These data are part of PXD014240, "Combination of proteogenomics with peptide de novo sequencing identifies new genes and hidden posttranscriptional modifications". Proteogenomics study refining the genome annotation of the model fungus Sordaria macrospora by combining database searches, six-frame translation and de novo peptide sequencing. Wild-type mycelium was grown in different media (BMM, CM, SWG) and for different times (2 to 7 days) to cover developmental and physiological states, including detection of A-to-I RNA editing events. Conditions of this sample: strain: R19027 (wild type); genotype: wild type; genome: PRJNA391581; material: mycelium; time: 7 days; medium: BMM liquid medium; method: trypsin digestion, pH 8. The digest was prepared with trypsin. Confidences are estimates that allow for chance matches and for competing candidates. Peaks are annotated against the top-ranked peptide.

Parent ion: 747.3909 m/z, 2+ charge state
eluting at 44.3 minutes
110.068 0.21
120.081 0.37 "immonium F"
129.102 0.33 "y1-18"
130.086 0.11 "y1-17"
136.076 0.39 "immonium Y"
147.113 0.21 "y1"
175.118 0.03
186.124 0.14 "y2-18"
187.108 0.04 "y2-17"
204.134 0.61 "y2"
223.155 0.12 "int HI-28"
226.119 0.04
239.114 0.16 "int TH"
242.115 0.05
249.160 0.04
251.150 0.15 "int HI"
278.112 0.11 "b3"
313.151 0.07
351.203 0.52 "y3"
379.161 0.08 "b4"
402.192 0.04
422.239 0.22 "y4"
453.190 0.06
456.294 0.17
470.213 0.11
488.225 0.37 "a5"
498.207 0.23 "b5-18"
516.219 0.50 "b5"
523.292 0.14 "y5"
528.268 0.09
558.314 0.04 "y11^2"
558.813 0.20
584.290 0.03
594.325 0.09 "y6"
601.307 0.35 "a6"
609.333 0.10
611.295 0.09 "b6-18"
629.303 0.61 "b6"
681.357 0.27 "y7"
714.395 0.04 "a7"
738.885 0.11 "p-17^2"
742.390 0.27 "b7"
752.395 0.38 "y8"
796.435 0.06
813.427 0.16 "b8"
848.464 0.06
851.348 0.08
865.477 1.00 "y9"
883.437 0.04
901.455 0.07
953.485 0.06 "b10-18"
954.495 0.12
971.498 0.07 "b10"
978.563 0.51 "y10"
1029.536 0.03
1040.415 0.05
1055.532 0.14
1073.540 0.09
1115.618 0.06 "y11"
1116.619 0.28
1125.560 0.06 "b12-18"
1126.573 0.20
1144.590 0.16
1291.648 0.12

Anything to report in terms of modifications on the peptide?
No modification to report.

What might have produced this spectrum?
GGYTHILASATAFGK - secure, 99%

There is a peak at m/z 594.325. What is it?
The ion y6 gives the peak at m/z 594.325; it corresponds to the last 6 residues (ATAFGK), charge 1+.

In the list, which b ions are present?
b3, b4, b5, b6, b7, b8 and b10.